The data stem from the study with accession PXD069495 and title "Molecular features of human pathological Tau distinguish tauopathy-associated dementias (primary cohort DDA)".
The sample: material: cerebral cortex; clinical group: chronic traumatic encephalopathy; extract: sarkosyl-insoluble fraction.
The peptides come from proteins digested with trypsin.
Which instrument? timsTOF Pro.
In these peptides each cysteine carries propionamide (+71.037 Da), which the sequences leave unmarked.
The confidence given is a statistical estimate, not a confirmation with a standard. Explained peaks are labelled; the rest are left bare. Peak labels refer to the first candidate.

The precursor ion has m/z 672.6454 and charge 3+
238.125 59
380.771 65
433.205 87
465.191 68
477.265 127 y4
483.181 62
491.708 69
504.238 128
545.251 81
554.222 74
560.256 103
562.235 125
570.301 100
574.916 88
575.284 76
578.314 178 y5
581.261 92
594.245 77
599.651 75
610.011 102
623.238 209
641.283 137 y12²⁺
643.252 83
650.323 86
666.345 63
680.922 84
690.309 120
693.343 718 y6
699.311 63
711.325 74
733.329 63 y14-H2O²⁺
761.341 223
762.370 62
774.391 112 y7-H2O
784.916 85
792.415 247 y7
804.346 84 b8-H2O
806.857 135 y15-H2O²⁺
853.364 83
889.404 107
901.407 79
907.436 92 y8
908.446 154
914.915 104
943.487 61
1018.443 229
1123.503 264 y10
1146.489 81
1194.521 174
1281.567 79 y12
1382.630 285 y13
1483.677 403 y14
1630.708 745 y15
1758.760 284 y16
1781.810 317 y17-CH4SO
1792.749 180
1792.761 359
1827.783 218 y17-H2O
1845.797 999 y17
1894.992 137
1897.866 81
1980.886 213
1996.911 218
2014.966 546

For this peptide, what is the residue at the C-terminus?
Lysine, K.

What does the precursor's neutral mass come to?
2014.914 Da, which is the difference m/z − 1.00728 multiplied by 3.

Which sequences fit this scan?
GLSQM(+15.99)TTSADTDVDTSKDK - confident